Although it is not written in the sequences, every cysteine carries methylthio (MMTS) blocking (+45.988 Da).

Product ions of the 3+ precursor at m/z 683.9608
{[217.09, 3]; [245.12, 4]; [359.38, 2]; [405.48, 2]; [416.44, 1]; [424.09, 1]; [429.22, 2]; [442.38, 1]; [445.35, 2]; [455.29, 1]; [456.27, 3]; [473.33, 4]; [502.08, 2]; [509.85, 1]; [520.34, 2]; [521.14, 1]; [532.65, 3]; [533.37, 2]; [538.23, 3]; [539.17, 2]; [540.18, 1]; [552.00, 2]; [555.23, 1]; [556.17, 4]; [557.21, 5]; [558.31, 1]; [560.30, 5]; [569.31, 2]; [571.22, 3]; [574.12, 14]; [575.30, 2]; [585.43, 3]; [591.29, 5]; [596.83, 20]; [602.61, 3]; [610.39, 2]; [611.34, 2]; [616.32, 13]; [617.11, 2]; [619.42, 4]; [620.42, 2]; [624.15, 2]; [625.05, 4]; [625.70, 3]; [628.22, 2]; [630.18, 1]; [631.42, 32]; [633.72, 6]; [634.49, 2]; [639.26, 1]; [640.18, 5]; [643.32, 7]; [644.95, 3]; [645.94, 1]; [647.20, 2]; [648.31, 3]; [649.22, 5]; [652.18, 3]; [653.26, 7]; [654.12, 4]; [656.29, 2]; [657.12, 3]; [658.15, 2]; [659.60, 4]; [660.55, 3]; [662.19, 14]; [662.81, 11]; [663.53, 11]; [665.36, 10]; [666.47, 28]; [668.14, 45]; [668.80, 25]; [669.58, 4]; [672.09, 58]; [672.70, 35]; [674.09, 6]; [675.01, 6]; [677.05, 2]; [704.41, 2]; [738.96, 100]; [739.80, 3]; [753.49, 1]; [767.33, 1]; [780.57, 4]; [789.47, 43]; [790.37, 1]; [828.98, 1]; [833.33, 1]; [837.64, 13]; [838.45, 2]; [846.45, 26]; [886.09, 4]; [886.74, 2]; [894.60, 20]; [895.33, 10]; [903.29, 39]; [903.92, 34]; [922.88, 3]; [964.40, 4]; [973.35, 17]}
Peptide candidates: {"DENNTPMETGQEGEEGGKK": "almost certain, 99%"}
Backbone bonds with an ion: 7 of 18
Source protein: DRBM domain-containing protein (BEMITA_LOCUS1306, A0A9P0A0V4)
Order not shown by the fragments: D1-E2, P6-E8, T9-E12, E14-K19
Peak annotations:
| m/z | ion |
|---|---|
| 647.20 | y(6) |
| 704.41 | y(7) |
| 560.30 | y(11)^2 |
| 738.96 | y(14)^2 |
| 789.47 | y(15)^2 |
| 846.45 | y(16)^2 |
| 903.29 | y(17)^2 |
| 245.12 | b(2) |
| 574.12 | b(5) |
| 837.64 | y(16)-18^2 |
| 894.60 | y(17)-18^2 |
| 556.17 | b(5)-18 |
| 557.21 | b(5)-17 |
| 653.26 | b(6)-18 |
| 217.09 | a(2) |
| 558.31 | b(5)-17 iso1 |
| 575.30 | b(5) iso1 |

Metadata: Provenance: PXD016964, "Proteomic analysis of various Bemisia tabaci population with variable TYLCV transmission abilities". The sample comes from Bemisia tabaci. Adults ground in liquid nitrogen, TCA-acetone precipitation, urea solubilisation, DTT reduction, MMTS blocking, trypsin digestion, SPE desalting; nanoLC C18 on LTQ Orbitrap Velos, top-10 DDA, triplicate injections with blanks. enzyme=trypsin. Acquisition instrument: LTQ Orbitrap Velos. Fragment m/z values are accurate only to about 0.5.